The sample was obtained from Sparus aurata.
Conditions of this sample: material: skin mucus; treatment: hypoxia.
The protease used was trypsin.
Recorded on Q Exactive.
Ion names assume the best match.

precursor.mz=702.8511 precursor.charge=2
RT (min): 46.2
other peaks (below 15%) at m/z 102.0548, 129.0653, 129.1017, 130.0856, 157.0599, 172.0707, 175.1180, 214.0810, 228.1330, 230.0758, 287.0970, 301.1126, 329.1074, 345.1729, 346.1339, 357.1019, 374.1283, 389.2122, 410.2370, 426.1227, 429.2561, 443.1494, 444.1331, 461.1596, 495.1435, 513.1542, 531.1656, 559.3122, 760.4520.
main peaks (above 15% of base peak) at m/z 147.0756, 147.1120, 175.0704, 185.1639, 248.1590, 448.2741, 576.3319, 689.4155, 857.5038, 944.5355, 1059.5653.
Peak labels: 147.1120 is y1 +K, 248.1590 is y2 +T, 448.2741 is y4 +SL, 576.3319 is y5 +Q, 689.4155 is y6 +L, 760.4520 is y7 +A, 857.5038 is y8 +P, 429.2561 is y8²⁺, 944.5355 is y9 +S, 1059.5653 is y10 +D, 175.0704 is b2 +SS, 346.1339 is b4 +GN, 461.1596 is b5 +D, 129.1017 is y1-H2O, 130.0856 is y1-NH3, 157.0599 is b2-H2O, 214.0810 is b3-H2O, 329.1074 is b4-NH3, 443.1494 is b5-H2O, 444.1331 is b5-NH3, 531.1656 is b6-NH3, 147.0756 is a2, 172.0707 is int. GN, 230.0758 is int. ND, 287.0970 is int. GND, 374.1283 is int. SGND, 410.2370 is int. PALQ
Proposed sequence: SSGNDSPALQSLTK
Certainty: 99%
Modified residues: none
Calculated mass: 1403.6892 Da
Mass error: -1.1 ppm
Share of listed intensity explained: 78%
Cleavages seen: 10 of 13
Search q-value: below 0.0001
Protein's organism: Sparus aurata
Order taken from the database: G3-N4, S11-L12